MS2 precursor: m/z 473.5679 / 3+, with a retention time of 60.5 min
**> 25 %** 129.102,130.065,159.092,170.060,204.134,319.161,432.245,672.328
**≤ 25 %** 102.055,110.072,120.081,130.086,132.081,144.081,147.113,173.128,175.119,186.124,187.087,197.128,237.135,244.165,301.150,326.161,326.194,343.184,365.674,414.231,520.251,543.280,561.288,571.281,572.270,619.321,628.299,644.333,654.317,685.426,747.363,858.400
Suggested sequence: WRPMTWELDGK [99%]
Formula: C65H95N17O17S
Monoisotopic mass: 1417.6813 Da
Mass error: +0.4 ppm
Species: Myxococcus xanthus
Measured neutral mass: 1417.682 Da
Stretches of unproven order: W1-R2, P3-M4
Annotated peaks: imm. E at 102.055, y_1-H2O at 129.102, y_1-NH3 at 130.086, y_1 at 147.113, imm. W at 159.092, y_2-H2O at 186.124, y_2 at 204.134, y_3-H2O at 301.150, y_3 at 319.161, b_2-NH3 at 326.161, b_2 at 343.184, y_6-NH3 2+ at 365.674, y_4-H2O at 414.231, y_4 at 432.245, y_5-H2O at 543.280, y_5 at 561.288, b_4 at 571.281, a_5 at 644.333, b_5-H2O at 654.317, b_5 at 672.328, y_6 at 747.363, b_6 at 858.400

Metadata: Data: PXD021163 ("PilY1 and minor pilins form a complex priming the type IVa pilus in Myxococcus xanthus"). The material is from Myxococcus xanthus DK 1622. Digestion was done with trypsin. Recorded on Q Exactive.